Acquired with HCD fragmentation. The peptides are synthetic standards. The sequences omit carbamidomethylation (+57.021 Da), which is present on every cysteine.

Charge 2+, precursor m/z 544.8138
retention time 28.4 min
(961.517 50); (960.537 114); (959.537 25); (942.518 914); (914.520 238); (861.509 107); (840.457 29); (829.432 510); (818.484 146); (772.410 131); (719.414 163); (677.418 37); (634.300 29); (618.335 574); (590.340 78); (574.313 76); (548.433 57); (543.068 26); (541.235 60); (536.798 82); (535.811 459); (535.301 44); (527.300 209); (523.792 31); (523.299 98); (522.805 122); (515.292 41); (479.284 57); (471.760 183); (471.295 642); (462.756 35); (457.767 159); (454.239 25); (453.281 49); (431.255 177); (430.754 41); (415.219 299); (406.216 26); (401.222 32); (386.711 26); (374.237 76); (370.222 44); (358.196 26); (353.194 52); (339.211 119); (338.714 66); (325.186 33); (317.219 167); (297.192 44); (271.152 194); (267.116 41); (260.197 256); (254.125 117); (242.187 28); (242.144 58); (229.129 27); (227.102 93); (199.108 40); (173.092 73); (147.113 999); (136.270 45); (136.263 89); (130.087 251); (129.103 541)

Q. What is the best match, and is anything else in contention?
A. GGRVTFPGGLK, probability 99%

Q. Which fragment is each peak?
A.
* 129.103 = y1-H2O
* 130.087 = y1-NH3
* 147.113 = y1
* 242.187 = y2-H2O
* 254.125 = b3-NH3
* 260.197 = y2
* 271.152 = b3
* 317.219 = y3
* 325.186 = internal PGGL
* 353.194 = b4-NH3
* 358.196 = b7(2+)
* 370.222 = b4
* 374.237 = y4
* 386.711 = b8(2+)
* 401.222 = y8-NH3(2+)
* 406.216 = b9-H2O(2+)
* 415.219 = b9(2+)
* 454.239 = b5-NH3
* 462.756 = b10-H2O(2+)
* 471.295 = y5
* 471.760 = b10(2+)
* 479.284 = y9-NH3(2+)
* 535.811 = prec-H2O(2+)
* 590.340 = a6
* 618.335 = b6
* 719.414 = y7
* 772.410 = b8
* 818.484 = y8
* 829.432 = b9
* 914.520 = a10
* 942.518 = b10

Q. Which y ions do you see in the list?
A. y1, y2, y3, y4, y5, y7 and y8.

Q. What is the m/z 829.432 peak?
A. The ion at m/z 829.432 is b9, corresponding to the first 9 residues (GGRVTFPGG), charge 1+.

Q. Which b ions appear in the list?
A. b3, b4, b6, b7, b8, b9 and b10.

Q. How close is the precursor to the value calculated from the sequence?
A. The mass error is -0.7 ppm, as the calculated m/z is 544.8142.